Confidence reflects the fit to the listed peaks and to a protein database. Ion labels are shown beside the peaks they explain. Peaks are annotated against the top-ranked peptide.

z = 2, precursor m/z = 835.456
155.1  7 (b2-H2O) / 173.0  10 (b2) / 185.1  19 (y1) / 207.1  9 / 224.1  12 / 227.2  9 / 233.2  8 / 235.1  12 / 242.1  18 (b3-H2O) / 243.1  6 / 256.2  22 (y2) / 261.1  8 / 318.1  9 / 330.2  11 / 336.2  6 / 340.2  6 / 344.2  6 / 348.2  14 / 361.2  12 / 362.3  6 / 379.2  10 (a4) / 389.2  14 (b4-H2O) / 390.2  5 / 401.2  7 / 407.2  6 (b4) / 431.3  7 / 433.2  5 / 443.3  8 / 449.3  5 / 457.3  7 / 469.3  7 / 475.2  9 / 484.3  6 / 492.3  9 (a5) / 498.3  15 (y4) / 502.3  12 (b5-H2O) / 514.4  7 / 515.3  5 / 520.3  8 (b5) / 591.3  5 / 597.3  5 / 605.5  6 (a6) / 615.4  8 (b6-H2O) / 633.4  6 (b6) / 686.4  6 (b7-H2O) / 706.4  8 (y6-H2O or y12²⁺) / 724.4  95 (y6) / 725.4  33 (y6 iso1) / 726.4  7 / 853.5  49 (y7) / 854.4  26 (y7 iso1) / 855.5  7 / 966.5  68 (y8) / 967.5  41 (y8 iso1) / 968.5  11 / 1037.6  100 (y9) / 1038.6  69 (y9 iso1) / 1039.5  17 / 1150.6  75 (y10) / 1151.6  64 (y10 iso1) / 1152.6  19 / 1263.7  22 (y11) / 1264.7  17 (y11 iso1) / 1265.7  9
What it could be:
* ATSFLLALEPELEAR(+10): 0.99
Mods: a heavy SILAC label on R15 | Molecular formula: C69[13C]6H122N14[15N]4O24 | Calculated mass: 1668.8962 Da | Intensity explained: 74% | Backbone bonds with an ion: 10 of 14 | Protein match: Dolichyl-diphosphooligosaccharide--protein glycosyltransferase subunit 1 (RPN1, P04843) | Position in protein: 66-80 | Organism: Homo sapiens

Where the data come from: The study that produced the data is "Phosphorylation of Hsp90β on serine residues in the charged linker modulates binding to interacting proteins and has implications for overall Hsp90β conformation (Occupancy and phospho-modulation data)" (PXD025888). The sample derives from Homo sapiens. The data come from Orbitrap Fusion. Fragment masses are of low resolution, good to about 0.5 m/z.